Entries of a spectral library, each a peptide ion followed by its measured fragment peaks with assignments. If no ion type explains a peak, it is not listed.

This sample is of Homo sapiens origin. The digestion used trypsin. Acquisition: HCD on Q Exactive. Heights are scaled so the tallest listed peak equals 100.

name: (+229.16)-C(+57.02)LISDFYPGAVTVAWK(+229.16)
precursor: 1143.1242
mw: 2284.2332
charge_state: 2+
moz: [120.081, 136.076, 155.082, 159.092, 201.124, 226.119, 230.171, 325.188, 350.136, 362.207, 376.277, 390.202, 426.236, 475.292, 503.286, 513.196, 525.305, 562.356, 588.375, 616.370, 633.393, 685.391, 703.403, 732.462, 800.425, 818.430, 833.511, 932.580, 937.507, 965.498, 1060.636, 1100.566, 1110.550, 1128.562, 1134.604, 1139.676, 1157.690, 1282.639, 1320.755, 1321.753, 1325.674, 1353.684, 1452.745, 1467.818, 1468.820, 1553.791, 1652.850, 1669.886, 1670.880]
relInt: [4, 6, 7, 4, 3, 12, 63, 13, 1, 22, 42, 73, 4, 23, 63, 1, 2, 48, 8, 43, 48, 2, 14, 14, 4, 100, 19, 7, 13, 46, 5, 18, 4, 48, 1, 1, 40, 4, 4, 6, 2, 6, 4, 3, 4, 2, 1, 4, 5]
annotation: ["F immonium", "Y immonium", "internal PG", "W immonium", "internal IS", "internal PGA", "whole tag", "internal PGAV", "internal SDF", "a1", "y1", "b1", "internal PGAVT", "a2", "b2", "internal SDFY", "internal PGAVTV", "y2", "a3", "b3", "y3", "b4-18", "b4", "y4", "b5-18", "b5", "y5", "y6", "a6", "b6", "y8", "a7", "b7-18", "b7", "prec-17^2", "y9-18", "y9", "b9", "y10", "y10+i", "a10", "b10", "b11", "y11", "y11+i", "b12", "b13", "y13", "y13+i"]
Certainty: almost certain

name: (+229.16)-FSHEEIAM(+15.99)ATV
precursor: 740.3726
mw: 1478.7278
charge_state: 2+
moz: [155.081, 173.092, 191.085, 201.124, 219.080, 219.134, 230.170, 259.092, 290.117, 349.243, 377.238, 430.211, 436.277, 464.272, 477.748, 486.753, 513.266, 522.271, 573.336, 583.320, 586.783, 595.788, 601.329, 702.375, 730.371, 831.421, 859.415, 944.499, 972.500, 1043.531, 1126.573]
relInt: [2, 3, 2, 3, 11, 4, 29, 1, 1, 1, 3, 100, 1, 7, 5, 33, 4, 23, 5, 1, 3, 6, 13, 1, 13, 6, 27, 4, 10, 5, 1]
annotation: ["internal AT-18", "internal AT", "internal AM(+15.99)-28", "y2-18", "internal AM(+15.99)", "y2", "whole tag", "internal EE", "internal AM(+15.99)A", "a1", "b1", "b5^2", "a2", "b2", "b6-18^2", "b6^2", "b7-18^2", "b7^2", "a3", "b3-18", "b8-18^2", "b8^2", "b3", "a4", "b4", "a5", "b5", "a6", "b6", "b7", "b8-64"]
Certainty: almost certain

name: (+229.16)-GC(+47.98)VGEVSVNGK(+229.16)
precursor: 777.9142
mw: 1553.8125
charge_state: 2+
moz: [230.170, 287.191, 376.275, 433.297, 438.186, 509.259, 537.252, 547.340, 594.274, 646.409, 715.428, 733.440, 832.510, 961.557, 1018.572, 1117.636]
relInt: [82, 29, 21, 38, 72, 23, 12, 52, 12, 11, 6, 62, 35, 8, 100, 12]
annotation: ["whole tag", "b1", "y1", "y2", "b2", "a3", "b3", "y3", "b4", "y4", "y5-18", "y5", "y6", "y7", "y8", "y9"]
Certainty: highly likely

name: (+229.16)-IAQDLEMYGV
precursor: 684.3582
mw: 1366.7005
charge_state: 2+
moz: [136.076, 157.097, 175.108, 193.097, 201.124, 221.092, 229.118, 230.170, 243.134, 244.093, 267.116, 295.112, 315.129, 315.260, 338.171, 343.254, 352.133, 386.296, 414.292, 514.355, 542.350, 640.351, 657.377, 742.466, 770.461, 871.509, 882.482, 899.504, 1002.550, 1030.545]
relInt: [70, 1, 7, 3, 2, 10, 2, 20, 3, 1, 11, 2, 2, 9, 5, 18, 3, 2, 18, 3, 14, 2, 100, 5, 38, 19, 1, 100, 4, 15]
annotation: ["Y immonium", "y2-18", "y2", "internal YG-28", "internal DL-28", "internal YG", "internal DL", "whole tag", "internal LE", "internal QD", "internal MY-28", "internal MY", "internal AQD", "a1", "y3", "b1", "internal MYG", "a2", "b2", "a3", "b3", "b4-17", "b4", "a5", "b5", "a6", "b6-17", "b6", "a7", "b7"]
Certainty: almost certain